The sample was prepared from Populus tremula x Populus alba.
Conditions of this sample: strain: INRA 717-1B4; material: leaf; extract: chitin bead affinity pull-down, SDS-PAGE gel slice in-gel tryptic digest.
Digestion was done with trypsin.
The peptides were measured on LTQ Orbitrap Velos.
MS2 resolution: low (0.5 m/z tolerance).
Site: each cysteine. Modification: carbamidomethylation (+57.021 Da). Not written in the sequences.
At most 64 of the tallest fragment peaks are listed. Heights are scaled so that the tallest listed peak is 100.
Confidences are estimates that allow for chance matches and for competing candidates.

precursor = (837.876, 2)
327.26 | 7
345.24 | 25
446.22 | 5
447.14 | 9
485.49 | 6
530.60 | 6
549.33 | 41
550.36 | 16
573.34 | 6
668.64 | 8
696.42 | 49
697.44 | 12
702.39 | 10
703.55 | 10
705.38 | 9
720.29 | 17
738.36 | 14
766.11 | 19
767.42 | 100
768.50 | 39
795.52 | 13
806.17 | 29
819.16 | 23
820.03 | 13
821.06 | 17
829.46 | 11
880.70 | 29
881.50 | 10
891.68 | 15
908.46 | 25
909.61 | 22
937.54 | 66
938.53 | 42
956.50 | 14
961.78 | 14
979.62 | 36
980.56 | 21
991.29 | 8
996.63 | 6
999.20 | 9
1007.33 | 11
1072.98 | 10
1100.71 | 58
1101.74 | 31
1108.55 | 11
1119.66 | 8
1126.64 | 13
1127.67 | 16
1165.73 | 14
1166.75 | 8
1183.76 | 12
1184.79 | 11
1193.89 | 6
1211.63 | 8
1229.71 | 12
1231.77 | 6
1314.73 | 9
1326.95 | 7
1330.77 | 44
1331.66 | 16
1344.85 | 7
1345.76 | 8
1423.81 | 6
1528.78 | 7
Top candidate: SGWDEYGIAFGM[Oxidation]PTK
Match probability: 0.99
PTMs: oxidation on M12; Calculated mass: 1673.7396 Da; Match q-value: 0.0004; Measured neutral mass: 1673.737 Da; Order taken from the database: S1-G2, G11-M12, P13-T14
Peak identities: [(345.24, "y3"), (549.33, "y5"), (696.42, "y6"), (767.42, "y7"), (937.54, "y9"), (1100.71, "y10"), (1229.71, "y11"), (1344.85, "y12"), (766.11, "y13^2+"), (446.22, "b4"), (738.36, "b6"), (795.52, "b7"), (908.46, "b8"), (979.62, "b9"), (1126.64, "b10"), (1330.77, "b12"), (1528.78, "b14"), (327.26, "y3-H2O"), (1211.63, "y11-H2O"), (720.29, "b6-H2O"), (1108.55, "b10-H2O"), (550.36, "y5 13C"), (697.44, "y6 13C"), (768.50, "y7 13C"), (938.53, "y9 13C"), (980.56, "b9 13C"), (1101.74, "y10 13C"), (1331.66, "b12 13C")]